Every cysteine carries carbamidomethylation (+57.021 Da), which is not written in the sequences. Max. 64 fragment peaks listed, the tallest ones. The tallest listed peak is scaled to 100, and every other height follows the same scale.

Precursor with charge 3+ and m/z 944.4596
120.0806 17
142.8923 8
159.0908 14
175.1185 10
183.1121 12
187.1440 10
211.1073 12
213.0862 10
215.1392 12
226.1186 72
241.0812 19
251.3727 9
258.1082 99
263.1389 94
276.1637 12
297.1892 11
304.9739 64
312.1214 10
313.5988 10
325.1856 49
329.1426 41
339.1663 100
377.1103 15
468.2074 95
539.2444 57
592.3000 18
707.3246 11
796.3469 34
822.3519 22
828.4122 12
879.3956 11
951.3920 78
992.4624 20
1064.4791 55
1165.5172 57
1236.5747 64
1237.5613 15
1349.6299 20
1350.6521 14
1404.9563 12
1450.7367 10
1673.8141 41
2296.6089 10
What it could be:
- QVQEAQETLMPQVLATLEDDSQTTR, 90%
Mods: none | Chemical formula: C117H195N33O46S | Monoisotopic mass: 2830.3655 Da | Precursor error: -3.0 ppm | Backbone bonds with an ion: 10 of 24 | Source protein: Dynein axonemal assembly factor 5 (Dnaaf5, B9EJR8) | Protein's organism: Mus musculus
Matched peaks:
y1: 175.1185
b2-NH3: 211.1073
int. PQ: 226.1186
int. QE: 258.1082
y2: 276.1637
int. PQV: 325.1856
int. QEA: 329.1426
b3-NH3: 339.1663
b4-NH3: 468.2074
b5-NH3: 539.2444
y5: 592.3000
y6: 707.3246
b7-NH3: 796.3469
y7: 822.3519
y15-H2O²⁺: 828.4122
y8: 951.3920
y9: 1064.4791
y10: 1165.5172
b11-H2O: 1237.5613
y12: 1349.6299
y15: 1673.8141

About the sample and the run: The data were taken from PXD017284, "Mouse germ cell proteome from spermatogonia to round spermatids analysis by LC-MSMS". Taxonomy: Mus musculus. The sample: material: male germ cells; time: round spermatids; fraction: fraction 1. The sample was digested using trypsin. Mass spectrometer: Q Exactive HF. Fragmentation method: HCD.